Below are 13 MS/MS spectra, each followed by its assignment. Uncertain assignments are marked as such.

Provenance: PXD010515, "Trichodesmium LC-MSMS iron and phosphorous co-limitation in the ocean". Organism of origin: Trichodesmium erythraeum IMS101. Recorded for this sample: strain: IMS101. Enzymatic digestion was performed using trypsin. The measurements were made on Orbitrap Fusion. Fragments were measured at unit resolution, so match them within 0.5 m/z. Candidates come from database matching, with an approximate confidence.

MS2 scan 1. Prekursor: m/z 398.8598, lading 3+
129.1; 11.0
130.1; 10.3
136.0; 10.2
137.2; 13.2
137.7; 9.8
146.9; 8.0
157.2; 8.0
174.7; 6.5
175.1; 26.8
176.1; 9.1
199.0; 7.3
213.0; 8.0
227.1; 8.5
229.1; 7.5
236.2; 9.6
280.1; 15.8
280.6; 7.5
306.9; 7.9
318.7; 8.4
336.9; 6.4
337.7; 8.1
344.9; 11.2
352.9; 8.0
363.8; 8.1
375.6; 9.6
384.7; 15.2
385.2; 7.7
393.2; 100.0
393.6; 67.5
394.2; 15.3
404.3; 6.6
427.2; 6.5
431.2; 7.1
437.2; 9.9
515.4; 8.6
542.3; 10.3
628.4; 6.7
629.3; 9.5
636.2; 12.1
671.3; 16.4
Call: FFDPENNRR (0.99)
Elemental formula: C52H75N17O16
Calculated mass: 1193.5578 Da
Error: -0.2 ppm
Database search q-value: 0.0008
Labelled peaks:
175.1: y1
280.1: y4++
318.7: b5++
344.9: y5++
375.6: b6++
393.6: y6++
427.2: y3-H2O
636.2: b5

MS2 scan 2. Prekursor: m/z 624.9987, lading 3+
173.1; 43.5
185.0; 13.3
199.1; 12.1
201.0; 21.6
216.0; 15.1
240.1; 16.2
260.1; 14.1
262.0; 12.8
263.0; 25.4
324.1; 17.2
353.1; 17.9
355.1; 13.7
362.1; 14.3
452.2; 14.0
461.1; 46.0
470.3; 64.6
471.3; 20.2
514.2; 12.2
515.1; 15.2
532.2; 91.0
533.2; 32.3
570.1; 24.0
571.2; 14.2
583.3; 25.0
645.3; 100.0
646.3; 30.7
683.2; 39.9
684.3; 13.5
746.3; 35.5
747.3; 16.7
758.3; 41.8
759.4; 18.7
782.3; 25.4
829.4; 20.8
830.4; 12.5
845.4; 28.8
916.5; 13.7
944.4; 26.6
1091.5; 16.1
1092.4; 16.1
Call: NTDPAAIVFDAILAAQSR (0.99)
Elemental formula: C82H133N23O27
Calculated mass: 1871.9741 Da
Error: +0.1 ppm
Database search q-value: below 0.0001
Labelled peaks:
216.0: b2
262.0: y2
461.1: y4
515.1: y5-NH3
532.2: y5
533.2: y5 13C
570.1: b6
645.3: y6
646.3: y6 13C
683.2: b7
684.3: b7 13C
758.3: y7
759.4: y7 13C
782.3: b8
829.4: y8
830.4: y8 13C
944.4: y9
1091.5: y10

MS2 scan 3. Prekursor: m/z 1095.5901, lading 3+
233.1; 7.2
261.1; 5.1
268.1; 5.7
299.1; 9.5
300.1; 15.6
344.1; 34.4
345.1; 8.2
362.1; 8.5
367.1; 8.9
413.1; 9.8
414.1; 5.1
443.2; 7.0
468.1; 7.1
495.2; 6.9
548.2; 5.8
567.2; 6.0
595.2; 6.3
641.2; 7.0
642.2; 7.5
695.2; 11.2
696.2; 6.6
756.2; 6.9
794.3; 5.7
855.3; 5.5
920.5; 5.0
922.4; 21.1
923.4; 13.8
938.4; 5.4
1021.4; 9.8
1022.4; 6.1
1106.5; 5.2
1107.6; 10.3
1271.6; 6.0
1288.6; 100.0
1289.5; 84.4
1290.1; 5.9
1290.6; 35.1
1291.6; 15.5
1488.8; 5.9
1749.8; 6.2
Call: VAQLQTPSLSVPSDLPYTVPGLVQVFTSGQR (0.90)
Elemental formula: C148H238N38O46
Calculated mass: 3283.7452 Da
Error: +1.0 ppm
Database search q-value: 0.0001
Labelled peaks:
299.1: b3
413.1: b8++
548.2: y5
641.2: b6
695.2: y6
696.2: y6 13C
794.3: y7
920.5: b9-H2O
922.4: y8
923.4: y8 13C
938.4: b9
1021.4: y9
1022.4: y9 13C
1106.5: b11-H2O
1107.6: b11-NH3
1271.6: y12-NH3
1288.6: y12
1289.5: y12 13C
1488.8: y14

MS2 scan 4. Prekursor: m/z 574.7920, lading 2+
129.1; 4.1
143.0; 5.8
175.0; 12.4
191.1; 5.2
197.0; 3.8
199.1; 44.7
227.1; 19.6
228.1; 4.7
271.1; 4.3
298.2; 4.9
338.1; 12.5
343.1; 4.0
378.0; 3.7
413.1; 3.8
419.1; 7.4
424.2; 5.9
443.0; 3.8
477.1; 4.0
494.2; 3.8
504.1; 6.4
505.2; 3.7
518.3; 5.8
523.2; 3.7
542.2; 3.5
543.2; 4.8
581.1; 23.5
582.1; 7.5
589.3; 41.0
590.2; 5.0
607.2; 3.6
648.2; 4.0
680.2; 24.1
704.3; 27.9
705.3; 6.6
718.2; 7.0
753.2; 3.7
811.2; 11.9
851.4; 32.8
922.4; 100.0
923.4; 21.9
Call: [Gln->pyro-Glu]-QILMVSGFDR (0.99)
Elemental formula: C51H81N13O15S
Calculated mass: 1147.5696 Da
Error: -0.1 ppm
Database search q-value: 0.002
Labelled peaks:
175.0: y1
197.0: a2
338.1: b3
419.1: y3-H2O
477.1: y4-NH3
494.2: y4
581.1: y5
582.1: y5 13C
680.2: y6
811.2: y7

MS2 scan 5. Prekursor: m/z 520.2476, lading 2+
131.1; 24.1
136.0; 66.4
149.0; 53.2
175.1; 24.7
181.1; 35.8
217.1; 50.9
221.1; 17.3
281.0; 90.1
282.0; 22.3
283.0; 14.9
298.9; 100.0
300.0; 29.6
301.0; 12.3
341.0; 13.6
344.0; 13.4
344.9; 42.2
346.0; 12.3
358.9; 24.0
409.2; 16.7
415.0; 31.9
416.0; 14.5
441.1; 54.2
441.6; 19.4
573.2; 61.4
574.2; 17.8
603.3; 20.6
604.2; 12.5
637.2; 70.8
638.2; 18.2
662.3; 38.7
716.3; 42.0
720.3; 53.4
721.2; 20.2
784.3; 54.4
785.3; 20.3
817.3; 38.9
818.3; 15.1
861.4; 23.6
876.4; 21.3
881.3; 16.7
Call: SAPFSM[Oxidation]IDR (0.90)
Elemental formula: C44H70N12O15S
Calculated mass: 1038.4804 Da
Error: +0.2 ppm
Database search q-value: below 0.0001
Labelled peaks:
131.1: a2
175.1: y1
441.1: y7++
637.2: y5
638.2: y5 13C
784.3: y6
785.3: y6 13C
881.3: y7

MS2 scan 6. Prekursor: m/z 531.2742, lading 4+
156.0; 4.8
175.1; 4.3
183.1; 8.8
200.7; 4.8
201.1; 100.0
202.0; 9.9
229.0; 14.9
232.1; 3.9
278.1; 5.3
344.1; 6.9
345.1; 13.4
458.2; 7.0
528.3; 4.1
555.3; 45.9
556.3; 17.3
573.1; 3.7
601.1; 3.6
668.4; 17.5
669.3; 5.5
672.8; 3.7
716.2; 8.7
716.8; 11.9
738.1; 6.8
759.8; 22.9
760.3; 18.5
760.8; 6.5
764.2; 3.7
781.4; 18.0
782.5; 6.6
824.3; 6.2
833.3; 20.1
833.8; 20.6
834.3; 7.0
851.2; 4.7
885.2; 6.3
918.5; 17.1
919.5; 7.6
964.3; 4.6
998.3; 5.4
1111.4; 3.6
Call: DIDLFSSC[Carbamidomethyl]EHHILPIIGR (0.99)
Elemental formula: C94H148N26O28S
Calculated mass: 2121.0677 Da
Error: -0.0 ppm
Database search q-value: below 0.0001
Labelled peaks:
175.1: y1
201.1: a2
229.0: b2
232.1: y2
278.1: y5++
344.1: b3
345.1: y3
458.2: y4
528.3: y9++
555.3: y5
556.3: y5 13C
668.4: y6
669.3: y6 13C
672.8: y11++
716.8: y12++
759.8: y13++
781.4: y7
782.5: y7 13C
833.8: y14++
918.5: y8
919.5: y8 13C

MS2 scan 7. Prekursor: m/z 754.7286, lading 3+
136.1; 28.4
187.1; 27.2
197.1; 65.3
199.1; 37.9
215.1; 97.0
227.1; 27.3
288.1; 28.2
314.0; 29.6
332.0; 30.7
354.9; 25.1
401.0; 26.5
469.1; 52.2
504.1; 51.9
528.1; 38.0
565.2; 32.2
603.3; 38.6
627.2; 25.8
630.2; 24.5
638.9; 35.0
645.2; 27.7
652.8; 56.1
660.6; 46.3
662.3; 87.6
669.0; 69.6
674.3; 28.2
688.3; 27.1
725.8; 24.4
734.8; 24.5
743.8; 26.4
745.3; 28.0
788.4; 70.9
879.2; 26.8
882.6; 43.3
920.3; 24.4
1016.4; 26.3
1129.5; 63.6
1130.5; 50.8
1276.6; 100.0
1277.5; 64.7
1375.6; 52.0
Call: EIEDSSLLVFNNINAVSNRK (0.90)
Elemental formula: C97H160N28O34
Calculated mass: 2261.1652 Da
Error: -0.5 ppm
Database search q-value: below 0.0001
Labelled peaks:
215.1: a2
469.1: b4-H2O
504.1: y4
565.2: y10++
603.3: y5
638.9: y11++
674.3: y6
688.3: y12++
745.3: y13++
788.4: y7
1129.5: y10
1130.5: y10 13C
1276.6: y11
1277.5: y11 13C
1375.6: y12

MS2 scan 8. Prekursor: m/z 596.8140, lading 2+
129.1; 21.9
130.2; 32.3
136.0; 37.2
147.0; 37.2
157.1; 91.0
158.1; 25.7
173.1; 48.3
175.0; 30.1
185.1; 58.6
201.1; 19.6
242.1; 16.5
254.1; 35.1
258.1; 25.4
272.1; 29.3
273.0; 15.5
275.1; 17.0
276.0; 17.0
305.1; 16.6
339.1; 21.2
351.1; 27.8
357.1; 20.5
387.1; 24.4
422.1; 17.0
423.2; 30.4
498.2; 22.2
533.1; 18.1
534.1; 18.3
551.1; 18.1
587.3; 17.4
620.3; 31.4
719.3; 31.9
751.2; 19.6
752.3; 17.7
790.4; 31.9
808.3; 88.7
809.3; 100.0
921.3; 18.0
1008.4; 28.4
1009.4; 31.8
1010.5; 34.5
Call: ALSIGAEEFQK (0.99)
Elemental formula: C53H85N13O18
Calculated mass: 1191.6136 Da
Error: -0.1 ppm
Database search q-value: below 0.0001
Labelled peaks:
129.1: y1-H2O
147.0: y1
157.1: a2
185.1: b2
254.1: b3-H2O
258.1: y2-NH3
272.1: b3
275.1: y2
422.1: y3
533.1: y4-H2O
534.1: y4-NH3
551.1: y4
751.2: y6
808.3: y7
921.3: y8
1008.4: y9

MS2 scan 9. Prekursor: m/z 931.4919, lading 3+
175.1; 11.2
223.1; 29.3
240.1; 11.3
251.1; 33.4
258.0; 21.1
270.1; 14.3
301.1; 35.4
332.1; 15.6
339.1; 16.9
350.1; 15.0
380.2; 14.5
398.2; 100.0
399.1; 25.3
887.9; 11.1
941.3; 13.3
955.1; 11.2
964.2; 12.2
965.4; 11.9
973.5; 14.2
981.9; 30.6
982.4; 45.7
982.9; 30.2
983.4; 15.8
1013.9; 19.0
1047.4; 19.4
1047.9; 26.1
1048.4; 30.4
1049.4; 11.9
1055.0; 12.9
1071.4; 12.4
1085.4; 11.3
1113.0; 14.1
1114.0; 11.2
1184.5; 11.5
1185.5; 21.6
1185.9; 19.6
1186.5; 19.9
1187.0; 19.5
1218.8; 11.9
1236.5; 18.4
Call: HLVFDLSGSDLHYLEGQSIGIIPPGK (0.90)
Elemental formula: C128H198N32O38
Calculated mass: 2791.4545 Da
Error: -0.2 ppm
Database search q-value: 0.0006
Labelled peaks:
223.1: a2
251.1: b2
301.1: y3
332.1: b3-H2O
350.1: b3
380.2: y4-H2O
398.2: y4
399.1: y4 13C
981.9: y19-H2O++
1047.4: b19-H2O++
1071.4: b10
1085.4: b20++
1184.5: b11

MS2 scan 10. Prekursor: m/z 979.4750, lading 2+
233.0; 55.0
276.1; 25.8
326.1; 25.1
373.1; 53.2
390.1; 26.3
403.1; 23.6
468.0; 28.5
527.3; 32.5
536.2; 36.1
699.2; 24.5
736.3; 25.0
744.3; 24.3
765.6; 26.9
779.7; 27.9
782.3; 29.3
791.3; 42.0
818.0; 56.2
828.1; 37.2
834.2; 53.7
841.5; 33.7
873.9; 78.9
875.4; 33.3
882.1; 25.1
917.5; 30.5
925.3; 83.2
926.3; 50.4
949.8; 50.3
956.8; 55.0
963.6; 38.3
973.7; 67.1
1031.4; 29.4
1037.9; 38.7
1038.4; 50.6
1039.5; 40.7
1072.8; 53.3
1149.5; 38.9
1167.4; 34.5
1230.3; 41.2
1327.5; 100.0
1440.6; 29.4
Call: LFEQIC[Carbamidomethyl]ELPEYYPTR (0.99)
Elemental formula: C90H132N20O27S
Calculated mass: 1956.9292 Da
Error: +3.2 ppm
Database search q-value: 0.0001
Labelled peaks:
233.0: a2
276.1: y2
373.1: y3
390.1: b3
536.2: y4
699.2: y5
791.3: b6
925.3: y7
926.3: y7 13C
1038.4: y8
1039.5: y8 13C
1167.4: y9
1327.5: y10
1440.6: y11

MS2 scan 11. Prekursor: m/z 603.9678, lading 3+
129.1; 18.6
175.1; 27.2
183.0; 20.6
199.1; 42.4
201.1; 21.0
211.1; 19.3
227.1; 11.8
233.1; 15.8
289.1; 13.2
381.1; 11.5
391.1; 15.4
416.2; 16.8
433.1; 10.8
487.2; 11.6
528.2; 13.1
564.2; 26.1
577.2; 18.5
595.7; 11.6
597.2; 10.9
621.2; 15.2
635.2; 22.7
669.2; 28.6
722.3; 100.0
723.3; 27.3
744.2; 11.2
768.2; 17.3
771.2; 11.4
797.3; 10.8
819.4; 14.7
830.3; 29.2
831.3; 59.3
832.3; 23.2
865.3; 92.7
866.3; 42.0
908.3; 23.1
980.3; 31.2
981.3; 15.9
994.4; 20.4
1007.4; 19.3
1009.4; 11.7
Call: EVAVM[Oxidation]SINDISASSTAAK (0.60)
Labelled peaks:
129.1: y1-H2O
201.1: a2 or y2-NH3
211.1: b2-H2O
289.1: y3
381.1: b4-H2O
528.2: b5-H2O
564.2: y6
635.2: y7
722.3: y8
723.3: y8 13C
797.3: b16++

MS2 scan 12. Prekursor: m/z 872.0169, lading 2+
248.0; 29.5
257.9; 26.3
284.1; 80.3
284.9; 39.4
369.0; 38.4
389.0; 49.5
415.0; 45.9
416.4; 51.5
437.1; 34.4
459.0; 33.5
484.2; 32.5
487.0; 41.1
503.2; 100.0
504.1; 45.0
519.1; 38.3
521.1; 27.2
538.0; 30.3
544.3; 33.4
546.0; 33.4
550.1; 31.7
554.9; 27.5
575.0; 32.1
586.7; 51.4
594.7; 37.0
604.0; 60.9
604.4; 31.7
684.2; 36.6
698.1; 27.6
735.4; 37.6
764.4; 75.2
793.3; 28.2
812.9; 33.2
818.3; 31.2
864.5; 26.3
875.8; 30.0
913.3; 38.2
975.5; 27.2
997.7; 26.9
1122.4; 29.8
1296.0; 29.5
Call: STLLQIIVGTLTPTTGK (0.90)
Elemental formula: C78H139N19O25
Calculated mass: 1742.0190 Da
Error: +0.2 ppm
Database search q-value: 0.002
Labelled peaks:
284.1: b3-H2O
415.0: b4
503.2: y5
504.1: y5 13C
544.3: y11++
604.0: y6
818.3: y8
1122.4: b11-NH3

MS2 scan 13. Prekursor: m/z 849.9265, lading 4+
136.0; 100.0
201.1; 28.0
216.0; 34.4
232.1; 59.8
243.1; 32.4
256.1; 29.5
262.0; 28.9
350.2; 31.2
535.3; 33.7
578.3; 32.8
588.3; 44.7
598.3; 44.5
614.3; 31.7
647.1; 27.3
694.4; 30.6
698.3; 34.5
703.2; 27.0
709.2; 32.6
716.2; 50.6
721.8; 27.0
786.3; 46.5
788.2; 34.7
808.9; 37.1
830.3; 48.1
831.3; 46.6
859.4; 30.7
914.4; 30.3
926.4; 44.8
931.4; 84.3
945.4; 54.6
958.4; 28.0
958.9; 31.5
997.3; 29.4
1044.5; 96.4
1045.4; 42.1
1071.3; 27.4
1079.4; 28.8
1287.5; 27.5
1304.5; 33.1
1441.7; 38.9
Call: TATVFNSLEYLELAM[Oxidation]NAAHFIITNQQIDGR (0.90)
Elemental formula: C150H234N40O48S
Calculated mass: 3395.6820 Da
Error: -1.5 ppm
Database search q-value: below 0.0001
Labelled peaks:
136.0: Y immonium
232.1: y2
256.1: b3-H2O
588.3: y5
703.2: b7-H2O
716.2: y6
721.8: y12++
830.3: y7
931.4: y8
945.4: b9-H2O
958.9: y17++
1044.5: y9
1045.4: y9 13C
1079.4: y19++
1287.5: y11-NH3
1304.5: y11
1441.7: y12